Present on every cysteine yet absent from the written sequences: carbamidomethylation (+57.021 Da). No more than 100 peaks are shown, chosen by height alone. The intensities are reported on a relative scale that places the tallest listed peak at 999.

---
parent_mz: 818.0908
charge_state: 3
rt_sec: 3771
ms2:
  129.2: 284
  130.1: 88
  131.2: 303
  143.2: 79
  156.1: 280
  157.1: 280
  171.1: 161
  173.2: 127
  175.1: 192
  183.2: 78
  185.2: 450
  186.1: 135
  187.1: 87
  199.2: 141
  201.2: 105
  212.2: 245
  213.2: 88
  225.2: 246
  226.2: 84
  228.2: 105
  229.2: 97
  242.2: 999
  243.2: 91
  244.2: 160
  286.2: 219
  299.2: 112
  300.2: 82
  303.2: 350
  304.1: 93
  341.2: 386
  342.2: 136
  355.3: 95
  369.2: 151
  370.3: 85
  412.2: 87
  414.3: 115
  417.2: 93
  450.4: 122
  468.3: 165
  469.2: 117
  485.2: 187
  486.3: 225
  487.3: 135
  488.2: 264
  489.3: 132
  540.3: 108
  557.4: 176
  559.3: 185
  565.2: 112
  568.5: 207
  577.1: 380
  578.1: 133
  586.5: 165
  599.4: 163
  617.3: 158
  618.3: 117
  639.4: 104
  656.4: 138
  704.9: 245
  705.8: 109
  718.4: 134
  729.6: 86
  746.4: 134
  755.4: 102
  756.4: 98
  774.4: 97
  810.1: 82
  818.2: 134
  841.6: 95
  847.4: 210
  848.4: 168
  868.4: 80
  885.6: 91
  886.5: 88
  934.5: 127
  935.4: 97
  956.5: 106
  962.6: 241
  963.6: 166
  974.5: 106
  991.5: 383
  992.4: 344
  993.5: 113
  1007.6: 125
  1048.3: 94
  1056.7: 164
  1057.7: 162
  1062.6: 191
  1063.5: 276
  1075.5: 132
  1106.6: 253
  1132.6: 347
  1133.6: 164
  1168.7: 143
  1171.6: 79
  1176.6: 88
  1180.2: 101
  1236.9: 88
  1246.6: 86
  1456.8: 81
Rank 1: LQVVAGDKGQPNLGLDEQTWQR
Certainty: 0.98
PTMs: none; Calculated mass: 2451.2506 Da; Share of listed intensity explained: 26%; Backbone bonds with an ion: 11 of 21; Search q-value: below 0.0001; Source protein: Linear gramicidin synthetase subunit D (mps2, Q3L891); Position in protein: 2219-2240; Order taken from the database: L1-Q2, V4-D7, K8-Q10, P11-L13, L15-D16, Q18-T19
Ion assignments:
| m/z | ion |
|---|---|
| 143.2 | y2-H2O++ |
| 175.1 | y1 |
| 225.2 | b2-NH3 |
| 242.2 | b2 |
| 286.2 | y2-NH3 |
| 303.2 | y2 |
| 341.2 | b3 |
| 489.3 | y3 |
| 540.3 | a6 |
| 718.4 | y5 |
| 847.4 | y6 |
| 885.6 | y15++ |
| 962.6 | y7 or y17-H2O++ |
| 1056.7 | y19++ |
| 1075.5 | y8 |
| 1132.6 | y9 |
| 1133.6 | y9 iso1 |
| 1456.8 | y12 |

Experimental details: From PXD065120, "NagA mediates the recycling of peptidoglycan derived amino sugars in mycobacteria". Sample: Mycolicibacterium smegmatis. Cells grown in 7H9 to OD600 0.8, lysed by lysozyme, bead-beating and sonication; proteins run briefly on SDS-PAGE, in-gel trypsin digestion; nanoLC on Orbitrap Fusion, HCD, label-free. The sample: material: whole cells; medium: Middlebrook 7H9; time: mid-exponential phase (OD600 0.8); genotype: wild type. Peptides were produced with trypsin as the protease. What were the spectra measured on? Orbitrap Fusion. Fragment m/z values are accurate only to about 0.5.